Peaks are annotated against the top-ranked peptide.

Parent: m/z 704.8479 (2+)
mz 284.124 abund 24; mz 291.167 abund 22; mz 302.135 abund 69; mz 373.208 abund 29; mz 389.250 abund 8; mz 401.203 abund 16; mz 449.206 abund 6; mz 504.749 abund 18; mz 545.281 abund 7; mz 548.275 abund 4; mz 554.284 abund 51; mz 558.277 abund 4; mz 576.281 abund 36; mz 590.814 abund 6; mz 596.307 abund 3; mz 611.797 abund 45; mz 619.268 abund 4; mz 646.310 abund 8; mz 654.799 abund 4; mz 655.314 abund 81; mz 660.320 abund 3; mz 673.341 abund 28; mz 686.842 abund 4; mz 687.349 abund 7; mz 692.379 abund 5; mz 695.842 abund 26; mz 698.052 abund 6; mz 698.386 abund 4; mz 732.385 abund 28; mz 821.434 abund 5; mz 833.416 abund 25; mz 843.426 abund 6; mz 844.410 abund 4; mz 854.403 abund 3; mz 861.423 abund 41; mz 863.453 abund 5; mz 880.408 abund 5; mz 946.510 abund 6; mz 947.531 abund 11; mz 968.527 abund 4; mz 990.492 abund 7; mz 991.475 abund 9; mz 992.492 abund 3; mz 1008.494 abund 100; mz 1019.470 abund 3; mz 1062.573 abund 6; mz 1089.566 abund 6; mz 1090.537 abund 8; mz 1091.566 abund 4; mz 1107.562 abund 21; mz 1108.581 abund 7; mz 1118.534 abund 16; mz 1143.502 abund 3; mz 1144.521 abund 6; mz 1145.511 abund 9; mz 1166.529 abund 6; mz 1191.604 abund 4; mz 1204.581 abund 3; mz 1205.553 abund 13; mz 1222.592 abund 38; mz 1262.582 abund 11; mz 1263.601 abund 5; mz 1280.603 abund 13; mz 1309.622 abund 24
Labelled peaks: 291.167: y3 +SGK, 576.281: y6 +PGM, 732.385: y7 +R, 861.423: y8 +E, 1008.494: y9 +F, 504.749: y9²⁺, 1107.562: y10 +V, 554.284: y10²⁺, 1222.592: y11 +D, 611.797: y11²⁺, 1309.622: y12 +S, 655.314: y12²⁺, 302.135: b3 +VSD, 401.203: b4 +V, 548.275: b5 +F, 833.416: b7 +ER, 1118.534: b10 +PGM, 1205.553: b11 +S, 1262.582: b12 +G, 991.475: y9-NH3, 1090.537: y10-NH3, 545.281: y10-H2O²⁺, 1204.581: y11-H2O, 646.310: y12-H2O²⁺, 284.124: b3-H2O, 373.208: a4, 695.842: precursor-H2O²⁺, 449.206: SDVF internal
First choice: VSDVFERPGMSGK
P(correct): 99%
Alternatives: none
Modifications: none; Chemical formula: C60H97N17O20S; Mass error: -0.3 ppm; Matched intensity: 78%; Backbone bonds with an ion: 10 of 12; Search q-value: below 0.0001; Protein match: MaoC domain protein (MXAN_4673, Q1D3D4); Species: Myxococcus xanthus

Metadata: Biological source: Myxococcus xanthus DK 1622. The study asks how the phosphorylated single-domain response regulator EpsW activates exopolysaccharide biosynthesis in Myxococcus xanthus. It compares whole-cell proteomes of an epsW deletion mutant and wild type, and uses MiniTurbo proximity labelling (mTurbo-EpsW versus an sfGFP-mTurbo control) in wild type, difE and difD difG mutant backgrounds to find EpsW interaction partners. Proteolysis was carried out with trypsin. Mass spectrometer: Orbitrap Exploris 480. Fragmentation method: HCD.